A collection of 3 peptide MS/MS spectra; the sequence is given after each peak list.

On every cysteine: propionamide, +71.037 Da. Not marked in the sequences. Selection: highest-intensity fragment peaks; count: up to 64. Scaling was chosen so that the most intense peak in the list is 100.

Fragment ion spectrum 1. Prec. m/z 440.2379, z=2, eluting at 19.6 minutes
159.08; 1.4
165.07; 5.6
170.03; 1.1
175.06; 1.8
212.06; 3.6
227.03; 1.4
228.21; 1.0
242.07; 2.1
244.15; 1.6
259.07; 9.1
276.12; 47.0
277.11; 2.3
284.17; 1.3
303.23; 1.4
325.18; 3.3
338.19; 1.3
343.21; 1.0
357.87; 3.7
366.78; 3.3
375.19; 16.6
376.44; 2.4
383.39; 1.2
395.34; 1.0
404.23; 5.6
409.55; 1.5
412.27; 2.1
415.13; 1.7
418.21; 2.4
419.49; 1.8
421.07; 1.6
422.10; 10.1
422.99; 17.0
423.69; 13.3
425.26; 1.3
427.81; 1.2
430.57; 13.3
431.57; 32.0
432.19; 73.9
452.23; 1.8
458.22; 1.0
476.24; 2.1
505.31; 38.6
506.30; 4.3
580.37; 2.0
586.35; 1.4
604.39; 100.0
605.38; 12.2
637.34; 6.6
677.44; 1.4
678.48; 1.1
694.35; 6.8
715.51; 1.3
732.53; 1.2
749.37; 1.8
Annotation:
375.19  b(3)
404.23  y(3)
476.24  b(4)
586.35  y(5)-H2O
Assignment: FQVTTQR
Probability: 0.90

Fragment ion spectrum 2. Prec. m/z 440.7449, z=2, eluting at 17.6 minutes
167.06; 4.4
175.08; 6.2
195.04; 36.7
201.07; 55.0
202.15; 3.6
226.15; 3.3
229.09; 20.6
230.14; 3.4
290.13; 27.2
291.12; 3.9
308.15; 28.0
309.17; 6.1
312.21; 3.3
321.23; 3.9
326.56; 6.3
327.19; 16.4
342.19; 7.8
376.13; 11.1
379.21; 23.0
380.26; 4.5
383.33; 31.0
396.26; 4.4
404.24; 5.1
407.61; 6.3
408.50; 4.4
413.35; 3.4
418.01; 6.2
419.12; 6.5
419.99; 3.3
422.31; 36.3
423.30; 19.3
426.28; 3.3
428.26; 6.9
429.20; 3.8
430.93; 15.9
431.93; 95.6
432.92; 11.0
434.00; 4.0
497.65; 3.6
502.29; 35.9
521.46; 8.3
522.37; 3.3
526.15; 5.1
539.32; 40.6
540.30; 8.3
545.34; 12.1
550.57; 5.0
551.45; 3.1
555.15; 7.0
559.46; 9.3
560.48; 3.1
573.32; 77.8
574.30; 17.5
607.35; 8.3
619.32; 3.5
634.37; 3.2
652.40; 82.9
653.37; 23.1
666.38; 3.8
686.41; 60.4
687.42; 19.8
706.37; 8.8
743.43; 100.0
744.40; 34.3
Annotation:
379.21  b(4)
502.29  y(4)
573.32  y(5)
686.41  y(6)
687.42  y(6) 13C
706.37  b(7)
743.43  y(7)
Assignment: HGIAPMVR
Probability: 0.99

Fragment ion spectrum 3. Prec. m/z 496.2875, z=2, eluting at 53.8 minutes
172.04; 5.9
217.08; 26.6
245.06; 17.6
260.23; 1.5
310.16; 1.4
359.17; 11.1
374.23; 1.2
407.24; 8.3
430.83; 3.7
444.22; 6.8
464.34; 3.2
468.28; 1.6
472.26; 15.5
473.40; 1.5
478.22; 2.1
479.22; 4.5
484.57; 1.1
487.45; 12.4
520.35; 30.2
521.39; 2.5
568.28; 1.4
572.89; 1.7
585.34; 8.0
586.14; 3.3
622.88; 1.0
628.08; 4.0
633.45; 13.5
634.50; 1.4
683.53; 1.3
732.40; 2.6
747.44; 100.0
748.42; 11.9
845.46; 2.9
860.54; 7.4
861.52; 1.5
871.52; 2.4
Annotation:
359.17  b(3)
374.23  y(6)^2+
407.24  y(3)
472.26  b(4)
585.34  b(5)
732.40  b(6)
747.44  y(6)
845.46  b(7)
860.54  y(7)
Assignment: MINILM(+15.99)IK
Probability: 0.99

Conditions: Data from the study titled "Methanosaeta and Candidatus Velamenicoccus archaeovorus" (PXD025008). For digestion, trypsin was used. The mass spectrometer used was LTQ Orbitrap Velos, with CID as the fragmentation method.